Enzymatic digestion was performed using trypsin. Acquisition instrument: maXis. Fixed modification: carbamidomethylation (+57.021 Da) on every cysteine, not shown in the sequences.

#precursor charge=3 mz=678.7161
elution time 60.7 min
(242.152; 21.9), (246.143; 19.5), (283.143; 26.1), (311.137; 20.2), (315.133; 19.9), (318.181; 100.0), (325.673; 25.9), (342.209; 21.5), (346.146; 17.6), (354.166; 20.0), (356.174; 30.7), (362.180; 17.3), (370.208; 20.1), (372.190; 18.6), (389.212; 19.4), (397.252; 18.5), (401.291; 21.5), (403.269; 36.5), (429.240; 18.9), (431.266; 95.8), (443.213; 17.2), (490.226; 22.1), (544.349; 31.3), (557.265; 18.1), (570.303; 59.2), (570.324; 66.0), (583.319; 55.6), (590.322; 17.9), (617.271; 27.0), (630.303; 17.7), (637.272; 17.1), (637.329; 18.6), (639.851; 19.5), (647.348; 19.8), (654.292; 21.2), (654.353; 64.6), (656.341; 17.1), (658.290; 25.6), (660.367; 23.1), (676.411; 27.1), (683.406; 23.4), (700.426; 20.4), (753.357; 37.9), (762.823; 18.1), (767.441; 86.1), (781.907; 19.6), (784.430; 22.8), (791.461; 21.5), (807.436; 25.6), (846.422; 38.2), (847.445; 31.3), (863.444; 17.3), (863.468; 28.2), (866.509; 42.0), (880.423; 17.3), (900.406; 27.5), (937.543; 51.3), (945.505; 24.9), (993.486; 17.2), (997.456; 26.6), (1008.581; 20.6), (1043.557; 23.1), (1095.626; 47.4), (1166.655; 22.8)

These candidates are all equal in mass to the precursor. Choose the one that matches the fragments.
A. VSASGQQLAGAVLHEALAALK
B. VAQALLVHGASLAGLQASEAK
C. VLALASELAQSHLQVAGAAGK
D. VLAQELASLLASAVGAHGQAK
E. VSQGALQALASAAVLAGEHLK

Candidate E. Series b and y, matched ions: 1 for A, 1 for B, 0 for C, 0 for D and 10 for E.

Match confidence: 0.99
Ions assigned:
370.208: internal-QGAL
372.190: b4
397.252: y3
583.319: y5
637.329: y6-NH3
654.353: y6
767.441: y7
866.509: y8
937.543: y9
1008.581: y10
1095.626: y11
1166.655: y12